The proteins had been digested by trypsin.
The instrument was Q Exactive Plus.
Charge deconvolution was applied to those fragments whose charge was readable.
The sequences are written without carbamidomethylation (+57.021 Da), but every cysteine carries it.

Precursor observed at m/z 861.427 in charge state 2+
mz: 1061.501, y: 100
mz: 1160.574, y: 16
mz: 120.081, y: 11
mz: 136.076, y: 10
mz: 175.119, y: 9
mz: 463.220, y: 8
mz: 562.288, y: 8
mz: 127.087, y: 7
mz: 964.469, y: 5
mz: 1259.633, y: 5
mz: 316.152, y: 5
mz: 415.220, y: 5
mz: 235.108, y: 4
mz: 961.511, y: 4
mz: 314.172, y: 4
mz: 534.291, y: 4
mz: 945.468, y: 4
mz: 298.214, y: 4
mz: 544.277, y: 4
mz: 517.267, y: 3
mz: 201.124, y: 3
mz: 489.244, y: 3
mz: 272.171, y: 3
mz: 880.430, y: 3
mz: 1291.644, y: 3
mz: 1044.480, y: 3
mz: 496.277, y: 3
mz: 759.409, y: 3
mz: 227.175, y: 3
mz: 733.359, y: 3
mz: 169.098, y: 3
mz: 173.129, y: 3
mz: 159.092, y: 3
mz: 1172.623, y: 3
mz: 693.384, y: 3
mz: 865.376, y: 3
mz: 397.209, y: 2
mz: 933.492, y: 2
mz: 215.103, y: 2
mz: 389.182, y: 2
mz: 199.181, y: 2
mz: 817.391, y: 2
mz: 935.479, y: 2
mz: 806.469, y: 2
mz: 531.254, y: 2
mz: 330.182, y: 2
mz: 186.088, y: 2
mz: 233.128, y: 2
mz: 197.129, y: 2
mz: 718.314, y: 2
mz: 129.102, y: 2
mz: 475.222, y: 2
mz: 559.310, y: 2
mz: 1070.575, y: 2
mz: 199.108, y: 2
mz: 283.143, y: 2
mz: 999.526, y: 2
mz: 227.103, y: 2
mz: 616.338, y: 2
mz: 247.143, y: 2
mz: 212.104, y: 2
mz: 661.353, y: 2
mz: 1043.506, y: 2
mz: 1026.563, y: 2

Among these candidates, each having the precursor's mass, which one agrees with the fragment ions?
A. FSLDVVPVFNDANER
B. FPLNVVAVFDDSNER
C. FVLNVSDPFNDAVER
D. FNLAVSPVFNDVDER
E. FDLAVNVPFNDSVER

Answer: A (FSLDVVPVFNDANER). Matched b and y fragment ions: 12 for A, 1 for B, 2 for C, 1 for D and 2 for E.

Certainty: 99%
Peak annotations: 120.081 imm F, 173.129 int(SL-CO), 175.119 y1, 186.088 int(AN), 197.129 int(VP), 201.124 int(SL), 215.103 int(DV), 235.108 b2, 247.143 int(VF), 314.172 int(DVV), 316.152 int(SLD), 330.182 b3-H2O, 415.220 int(SLDV), 463.220 b4, 489.244 y4, 531.254 y9++, 534.291 a5, 544.277 b5-H2O, 562.288 b5, 661.353 b6, 718.314 y6, 865.376 y7, 1043.506 y9-H2O, 1044.480 y9-NH3, 1061.501 y9, 1160.574 y10, 1259.633 y11